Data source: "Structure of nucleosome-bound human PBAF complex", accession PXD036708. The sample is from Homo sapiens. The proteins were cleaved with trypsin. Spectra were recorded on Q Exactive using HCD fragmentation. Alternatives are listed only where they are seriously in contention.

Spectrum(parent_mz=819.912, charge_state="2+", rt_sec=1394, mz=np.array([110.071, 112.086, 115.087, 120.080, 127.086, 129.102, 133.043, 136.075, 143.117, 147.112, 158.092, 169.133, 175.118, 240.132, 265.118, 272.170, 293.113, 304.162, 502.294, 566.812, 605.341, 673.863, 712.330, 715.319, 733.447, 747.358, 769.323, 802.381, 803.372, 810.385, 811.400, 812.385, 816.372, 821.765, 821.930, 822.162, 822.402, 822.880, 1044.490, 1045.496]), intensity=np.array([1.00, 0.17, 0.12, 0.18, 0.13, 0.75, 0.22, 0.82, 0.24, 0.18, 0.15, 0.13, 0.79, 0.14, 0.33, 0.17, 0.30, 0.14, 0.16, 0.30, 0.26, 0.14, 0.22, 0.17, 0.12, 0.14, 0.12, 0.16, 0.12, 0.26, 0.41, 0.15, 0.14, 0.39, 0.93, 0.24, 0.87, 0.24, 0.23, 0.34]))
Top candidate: YEVDENRKPVSFR
Chance of being right: 99%
Modified residues: none
Formula: C72H111N21O23
Theoretical neutral mass: 1637.8162 Da
Bonds covered: 6 of 12
From protein: SWI/SNF complex subunit SMARCC1 (SMARCC1, Q92922)
Protein positions: 285-297
Taxon: Homo sapiens
Stretches of unproven order: Y1-E2, V3-D4, N6-R7, P9-F12
Interpreted peaks: 112.086 = R-NH3 immonium, 120.080 = F immonium, 136.075 = Y immonium, 158.092 = y(1)-NH3, 175.118 = y(1), 265.118 = a(2), 293.113 = b(2), 502.294 = y(8)(2+), 566.812 = y(9)(2+), 605.341 = y(5), 673.863 = y(11)(2+), 733.447 = y(6), 811.400 = p-NH3(2+)